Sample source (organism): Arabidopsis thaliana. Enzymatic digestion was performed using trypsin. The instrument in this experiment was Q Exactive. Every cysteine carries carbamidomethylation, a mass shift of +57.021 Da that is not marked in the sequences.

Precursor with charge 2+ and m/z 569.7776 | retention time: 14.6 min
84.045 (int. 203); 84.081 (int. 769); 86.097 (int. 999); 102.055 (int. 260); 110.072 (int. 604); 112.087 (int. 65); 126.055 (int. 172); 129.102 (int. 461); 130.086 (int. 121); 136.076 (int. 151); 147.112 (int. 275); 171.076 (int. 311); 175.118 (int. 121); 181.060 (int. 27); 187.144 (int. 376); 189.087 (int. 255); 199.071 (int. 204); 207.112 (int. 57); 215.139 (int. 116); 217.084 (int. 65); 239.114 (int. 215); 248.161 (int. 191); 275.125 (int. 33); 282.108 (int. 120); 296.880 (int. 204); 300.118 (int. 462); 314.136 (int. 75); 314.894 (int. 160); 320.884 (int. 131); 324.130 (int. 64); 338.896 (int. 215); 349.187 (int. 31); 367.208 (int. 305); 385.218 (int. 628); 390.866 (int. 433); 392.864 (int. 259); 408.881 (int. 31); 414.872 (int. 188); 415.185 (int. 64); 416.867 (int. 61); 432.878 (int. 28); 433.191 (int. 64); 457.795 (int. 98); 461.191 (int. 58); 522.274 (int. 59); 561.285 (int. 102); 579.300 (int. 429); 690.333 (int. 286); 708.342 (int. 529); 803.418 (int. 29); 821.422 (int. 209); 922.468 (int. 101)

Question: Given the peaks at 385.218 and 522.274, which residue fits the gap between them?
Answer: The interval measures 137.056 and matches histidine (H), residue mass 137.059.

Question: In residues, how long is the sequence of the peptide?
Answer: 10 residues long.

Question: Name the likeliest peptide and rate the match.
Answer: ESTLEGHHTK
P(correct): 99%

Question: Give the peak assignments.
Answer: [(147.112, "y1 +K"), (248.161, "y2 +T"), (385.218, "y3 +H"), (522.274, "y4 +H"), (579.300, "y5 +G"), (708.342, "y6 +E"), (821.422, "y7 +L"), (922.468, "y8 +T"), (217.084, "b2 +ES"), (129.102, "y1-H2O"), (130.086, "y1-NH3"), (367.208, "y3-H2O"), (561.285, "y5-H2O"), (690.333, "y6-H2O"), (803.418, "y7-H2O"), (199.071, "b2-H2O"), (300.118, "b3-H2O"), (102.055, "a1"), (189.087, "a2"), (187.144, "int TL-CO"), (215.139, "int TL"), (239.114, "int HT"), (275.125, "int HH"), (324.130, "int EGH"), (433.191, "int GHHT"), (461.191, "int EGHH"), (84.045, "E-H2O immonium"), (84.081, "K-NH3 immonium"), (86.097, "L/I immonium"), (110.072, "H immonium")]

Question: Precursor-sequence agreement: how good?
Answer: The theoretical value, m/z 569.7780, yields a relative error of -0.7 ppm.

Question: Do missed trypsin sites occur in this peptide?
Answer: It has none.